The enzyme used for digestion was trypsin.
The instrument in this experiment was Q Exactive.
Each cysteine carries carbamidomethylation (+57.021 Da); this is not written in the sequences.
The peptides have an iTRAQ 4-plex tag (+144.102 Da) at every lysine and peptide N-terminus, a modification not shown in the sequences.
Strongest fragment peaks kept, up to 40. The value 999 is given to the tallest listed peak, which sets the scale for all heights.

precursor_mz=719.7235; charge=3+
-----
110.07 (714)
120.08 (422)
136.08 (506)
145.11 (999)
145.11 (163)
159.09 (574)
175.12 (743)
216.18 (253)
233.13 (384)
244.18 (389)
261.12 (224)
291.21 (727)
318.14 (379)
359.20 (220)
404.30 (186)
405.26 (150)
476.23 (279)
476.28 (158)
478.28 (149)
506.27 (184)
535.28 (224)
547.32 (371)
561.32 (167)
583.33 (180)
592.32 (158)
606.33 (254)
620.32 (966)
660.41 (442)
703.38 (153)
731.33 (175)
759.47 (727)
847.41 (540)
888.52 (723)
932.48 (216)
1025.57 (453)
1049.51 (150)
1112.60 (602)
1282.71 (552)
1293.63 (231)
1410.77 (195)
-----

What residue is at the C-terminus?
It is arginine (R).

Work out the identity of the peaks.
* 175.12 = y1+ +R
* 476.28 = y4+ +STL
* 547.32 = y5+ +A
* 660.41 = y6+ +I
* 759.47 = y7+ +V
* 888.52 = y8+ +E
* 1025.57 = y9+ +H
* 1112.60 = y10+ +S
* 1282.71 = y12+ +GL
* 1410.77 = y13+ +Q
* 244.18 = b1+ +V
* 561.32 = b4+ +PYG
* 932.48 = b7+ +WQG
* 216.18 = a1+
* 233.13 = PY-CO internal
* 261.12 = PY internal
* 318.14 = PYG internal
* 110.07 = imm H
* 136.08 = imm Y
* 159.09 = imm W
* 145.11 = cleaved tag

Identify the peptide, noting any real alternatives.
VPYGWQGLSHEVIASTLR (confident, 99%)

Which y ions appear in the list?
y1, y4, y5, y6, y7, y8, y9, y10, y12 and y13.

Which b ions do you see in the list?
b1, b4 and b7.

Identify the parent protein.
Alpha-N-acetylgalactosaminide alpha-2,6-sialyltransferase 2 (St6galnac2, P70277), residues 109 to 126.